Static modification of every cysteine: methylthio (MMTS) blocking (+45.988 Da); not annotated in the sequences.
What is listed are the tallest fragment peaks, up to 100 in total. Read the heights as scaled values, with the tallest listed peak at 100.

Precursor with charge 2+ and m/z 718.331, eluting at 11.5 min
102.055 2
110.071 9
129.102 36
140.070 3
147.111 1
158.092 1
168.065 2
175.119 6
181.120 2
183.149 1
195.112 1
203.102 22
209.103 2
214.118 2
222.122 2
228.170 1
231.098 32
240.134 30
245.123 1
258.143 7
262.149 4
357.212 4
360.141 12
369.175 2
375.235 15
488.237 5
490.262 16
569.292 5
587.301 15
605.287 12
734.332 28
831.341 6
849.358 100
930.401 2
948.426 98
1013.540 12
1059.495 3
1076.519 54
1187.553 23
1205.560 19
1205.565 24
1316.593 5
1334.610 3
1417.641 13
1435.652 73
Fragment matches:
| m/z | ion |
|---|---|
| 175.119 | y1 |
| 262.149 | y2 |
| 375.235 | y3 |
| 490.262 | y4 |
| 605.287 | y5 |
| 734.332 | y6 |
| 849.358 | y7 |
| 948.426 | y8 |
| 1076.519 | y9 |
| 1205.565 | y10 |
| 1334.610 | y11 |
| 231.098 | b2 |
| 360.141 | b3 |
| 488.237 | b4 |
| 587.301 | b5 |
| 158.092 | y1-NH3 |
| 245.123 | y2-NH3 |
| 831.341 | y7-H2O |
| 1059.495 | y9-NH3 |
| 1187.553 | y10-H2O |
| 1316.593 | y11-H2O |
| 569.292 | b5-H2O |
| 203.102 | a2 |
| 1435.652 | prec |
| 228.170 | int. KV |
| 240.134 | int. EK-H2O |
| 258.143 | int. EK |
| 357.212 | int. EKV |
| 102.055 | imm(E) |
Candidates:
#1 TEEKVDEDDLSR (secure, 99%)
Mods: none; Cleavages seen: 11 of 11; Protein: ESCRT-related protein CHMP1B (CHMP1B, Q9SSM4); Protein positions: 183-194; Protein's organism: Arabidopsis thaliana

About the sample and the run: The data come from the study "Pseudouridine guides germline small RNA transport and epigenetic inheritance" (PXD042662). Sample source (organism): Arabidopsis thaliana. Sample details: extract: anti-GFP immunoprecipitation. The sample was digested using trypsin. Tandem mass spectra were obtained on Orbitrap Exploris 480.